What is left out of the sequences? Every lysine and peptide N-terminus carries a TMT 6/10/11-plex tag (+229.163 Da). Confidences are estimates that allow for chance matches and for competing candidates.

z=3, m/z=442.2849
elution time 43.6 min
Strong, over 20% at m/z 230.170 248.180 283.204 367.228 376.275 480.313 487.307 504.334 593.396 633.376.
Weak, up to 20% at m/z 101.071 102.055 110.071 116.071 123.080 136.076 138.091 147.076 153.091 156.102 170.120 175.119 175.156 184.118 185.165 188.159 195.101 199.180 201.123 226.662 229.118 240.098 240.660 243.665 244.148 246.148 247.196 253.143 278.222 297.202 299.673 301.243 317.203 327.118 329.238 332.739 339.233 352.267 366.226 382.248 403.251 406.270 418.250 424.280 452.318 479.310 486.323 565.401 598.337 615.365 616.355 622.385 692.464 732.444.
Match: HLLVEQK (prob. 0.99)
Modifications: only the fixed ones
Elemental formula: C55[13C]8H107N13[15N]2O15
Error: +3.7 ppm
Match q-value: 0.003
Protein match: RNA-binding protein, putative (PF3D7_1110400, Q8IIQ7)
Species: Plasmodium falciparum
Precursor neutral mass: 1323.833 Da
Peptide ends: one end was not made by the enzyme
Explained peaks:
376.275  y1
504.334  y2
633.376  y3
732.444  y4
367.228  b1
184.118  b1++
480.313  b2
240.660  b2++
593.396  b3
297.202  b3++
692.464  b4
486.323  y2-H2O
487.307  y2-NH3
615.365  y3-H2O
616.355  y3-NH3
339.233  a1
452.318  a2
565.401  a3
201.123  internal-VE-CO
229.118  internal-VE
101.071  Imm-Q
102.055  Imm-E
110.071  Imm-H
230.170  tag ion

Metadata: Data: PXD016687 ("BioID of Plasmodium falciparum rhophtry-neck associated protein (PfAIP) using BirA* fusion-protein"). Sample species: Plasmodium falciparum. The study characterises the rhoptry protein ARO and its interacting protein AIP in Plasmodium falciparum and their role in red blood cell invasion. Proximity biotinylation (DiQ-BioID) was used: parasites expressing PfAIP-2xFKBP-GFP and a mCherry-FRB-BirA* ligase were split into rapalog-treated and untreated cultures, biotinylated proteins were enriched and compared by TMT labelling. enzyme=trypsin.